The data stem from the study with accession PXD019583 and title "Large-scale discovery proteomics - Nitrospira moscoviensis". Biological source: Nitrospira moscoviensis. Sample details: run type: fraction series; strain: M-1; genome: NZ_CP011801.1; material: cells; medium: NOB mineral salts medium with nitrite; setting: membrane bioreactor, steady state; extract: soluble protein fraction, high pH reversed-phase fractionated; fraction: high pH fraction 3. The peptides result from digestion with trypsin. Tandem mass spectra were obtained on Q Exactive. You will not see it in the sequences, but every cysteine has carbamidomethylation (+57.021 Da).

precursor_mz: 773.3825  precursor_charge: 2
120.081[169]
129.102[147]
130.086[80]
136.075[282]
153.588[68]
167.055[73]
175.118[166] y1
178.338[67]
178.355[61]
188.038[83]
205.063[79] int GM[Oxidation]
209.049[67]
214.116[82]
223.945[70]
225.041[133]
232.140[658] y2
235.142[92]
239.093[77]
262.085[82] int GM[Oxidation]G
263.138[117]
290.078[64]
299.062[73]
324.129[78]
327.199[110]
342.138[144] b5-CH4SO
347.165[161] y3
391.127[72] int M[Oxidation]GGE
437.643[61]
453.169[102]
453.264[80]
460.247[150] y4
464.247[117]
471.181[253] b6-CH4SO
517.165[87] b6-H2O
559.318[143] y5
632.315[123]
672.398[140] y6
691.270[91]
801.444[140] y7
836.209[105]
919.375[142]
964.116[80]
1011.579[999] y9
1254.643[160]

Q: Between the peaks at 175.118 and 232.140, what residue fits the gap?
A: Taking the difference yields 57.022, in agreement with glycine (G), residue mass 57.021.

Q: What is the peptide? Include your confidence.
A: SGM[Oxidation]GGEPLELVIDGR
ID confidence: 99%

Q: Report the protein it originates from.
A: Uncharacterized protein (NITMOv2_1458, A0A0K2GAB3), residues 61 to 75.